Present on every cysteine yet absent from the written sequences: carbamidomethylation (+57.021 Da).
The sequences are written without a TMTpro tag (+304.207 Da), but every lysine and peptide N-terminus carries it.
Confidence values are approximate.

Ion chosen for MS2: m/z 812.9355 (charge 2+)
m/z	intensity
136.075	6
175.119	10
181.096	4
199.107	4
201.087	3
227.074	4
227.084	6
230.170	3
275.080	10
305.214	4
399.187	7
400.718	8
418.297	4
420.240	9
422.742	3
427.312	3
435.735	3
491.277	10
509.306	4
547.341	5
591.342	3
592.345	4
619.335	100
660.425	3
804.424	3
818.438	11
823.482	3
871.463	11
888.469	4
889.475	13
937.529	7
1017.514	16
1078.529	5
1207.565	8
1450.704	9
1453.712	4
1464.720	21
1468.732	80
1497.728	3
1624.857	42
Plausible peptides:
- IELYNVNNGER - 0.90
Mods: only the fixed ones
Formula: C64[13C]7H114N18[15N]2O23
Calculated mass: 1623.8541 Da
Error: +1.4 ppm
Cleavages seen: 6 of 10
Observed mass: 1623.856 Da
Residues the ladder does not order: V6-E10
Fragment assignments:
m/z 1624.857: parent
m/z 175.119: y1
m/z 1207.565: y10
m/z 937.529: b5
m/z 136.075: imm Y
m/z 1078.529: y9
m/z 547.341: b2
m/z 305.214: whole tag
m/z 418.297: b1
m/z 823.482: b4
m/z 660.425: b3
m/z 804.424: parent-17(2+)

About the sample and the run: The peptides come from proteins digested with trypsin. Instrument of acquisition: Orbitrap Exploris 480. Fragment m/z values are singly charged equivalents where a charge could be assigned, and as recorded otherwise.